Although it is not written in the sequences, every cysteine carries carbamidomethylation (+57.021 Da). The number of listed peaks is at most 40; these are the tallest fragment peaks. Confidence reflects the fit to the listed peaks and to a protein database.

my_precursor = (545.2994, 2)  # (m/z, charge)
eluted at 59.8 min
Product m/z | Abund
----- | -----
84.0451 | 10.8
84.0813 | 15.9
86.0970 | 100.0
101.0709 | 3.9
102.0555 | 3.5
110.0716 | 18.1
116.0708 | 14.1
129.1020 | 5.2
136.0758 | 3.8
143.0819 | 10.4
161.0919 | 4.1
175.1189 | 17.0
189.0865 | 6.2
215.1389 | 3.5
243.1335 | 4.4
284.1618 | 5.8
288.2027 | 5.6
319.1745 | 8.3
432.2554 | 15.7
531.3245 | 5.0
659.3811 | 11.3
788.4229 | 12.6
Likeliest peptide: STIEQVLGSR 0.99
Modifications: none
Formula: C45H80N14O17
Monoisotopic mass: 1088.5826 Da
Precursor error: +1.5 ppm
Bond coverage: 7 of 9
Order not shown by the fragments: S1-T2, G8-S9
Identified fragments: 84.0451 (imm. E-18); 86.0970 (imm. L/I); 101.0709 (imm. Q); 102.0555 (imm. E); 161.0919 (a2); 175.1189 (y1); 189.0865 (b2); 215.1389 (internal-TI); 243.1335 (internal-IE); 284.1618 (b3-18); 319.1745 (y3); 432.2554 (y4); 531.3245 (y5); 659.3811 (y6); 788.4229 (y7)

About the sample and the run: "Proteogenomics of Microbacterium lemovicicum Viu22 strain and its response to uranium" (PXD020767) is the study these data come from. Sample species: Microbacterium sp. LEw-1055. Experimental condition: strain: Viu22. The peptides result from digestion with trypsin. The measurements were made on Q Exactive HF.